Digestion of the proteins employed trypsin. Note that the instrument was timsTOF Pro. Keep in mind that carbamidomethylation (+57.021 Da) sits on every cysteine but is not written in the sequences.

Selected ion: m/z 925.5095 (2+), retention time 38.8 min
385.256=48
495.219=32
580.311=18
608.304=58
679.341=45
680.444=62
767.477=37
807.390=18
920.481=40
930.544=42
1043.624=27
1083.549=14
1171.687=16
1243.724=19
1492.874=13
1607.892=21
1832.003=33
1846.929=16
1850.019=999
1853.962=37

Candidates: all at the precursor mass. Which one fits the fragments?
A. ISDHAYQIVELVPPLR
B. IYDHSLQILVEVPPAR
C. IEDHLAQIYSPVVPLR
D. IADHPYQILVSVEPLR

C, which is IEDHLAQIYSPVVPLR.

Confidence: 0.99
Fragment matches: 385.256: y3, 495.219: b4, 580.311: a5, 608.304: b5, 679.341: b6, 680.444: y6, 767.477: y7, 807.390: b7, 920.481: b8, 930.544: y8, 1043.624: y9, 1083.549: b9, 1171.687: y10, 1492.874: y13, 1607.892: y14, 1850.019: prec